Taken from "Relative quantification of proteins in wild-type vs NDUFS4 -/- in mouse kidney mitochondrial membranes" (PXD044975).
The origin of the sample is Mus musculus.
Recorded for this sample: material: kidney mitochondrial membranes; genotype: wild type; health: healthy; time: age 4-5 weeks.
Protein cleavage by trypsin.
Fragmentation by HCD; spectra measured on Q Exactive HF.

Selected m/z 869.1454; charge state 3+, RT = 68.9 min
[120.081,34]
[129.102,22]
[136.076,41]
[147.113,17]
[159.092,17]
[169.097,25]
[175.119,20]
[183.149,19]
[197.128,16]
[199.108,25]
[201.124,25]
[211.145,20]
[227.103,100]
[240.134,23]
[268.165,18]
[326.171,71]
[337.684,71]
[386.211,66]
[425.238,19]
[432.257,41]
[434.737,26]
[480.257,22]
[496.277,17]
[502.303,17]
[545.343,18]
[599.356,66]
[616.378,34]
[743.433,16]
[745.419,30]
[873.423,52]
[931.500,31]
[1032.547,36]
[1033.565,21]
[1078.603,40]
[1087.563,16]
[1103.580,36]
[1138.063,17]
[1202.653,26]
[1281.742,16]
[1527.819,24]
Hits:
1. IHTQPPPPPIPEVVATWEAISLGR (confidence 99%)
Modifications: none; Chemical formula: C121H189N31O33; Intensity explained: 73%; Cleavages seen: 14 of 23; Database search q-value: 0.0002; Protein match: Acyl-coenzyme A synthetase ACSM5, mitochondrial (Acsm5, Q8BGA8)
Fragment annotation: 159.092 -> Imm-W | 175.119 -> y(1) | 183.149 -> internal PI-CO | 199.108 -> internal PE-CO | 201.124 -> internal IS | 211.145 -> internal PI | 227.103 -> internal PE | 326.171 -> internal PEV | 337.684 -> b(6)^2+ | 386.211 -> b(7)^2+ | 425.238 -> internal PEVV | 432.257 -> y(4) | 434.737 -> b(8)^2+ | 480.257 -> b(4) | 496.277 -> internal PEVVA | 502.303 -> internal PPPPI | 545.343 -> y(5) | 599.356 -> y(6)-NH3 | 616.378 -> y(6) | 745.419 -> y(7) | 931.500 -> y(8) | 1032.547 -> y(9) | 1078.603 -> b(10) | 1103.580 -> y(10) | 1202.653 -> y(11) | 1527.819 -> y(14)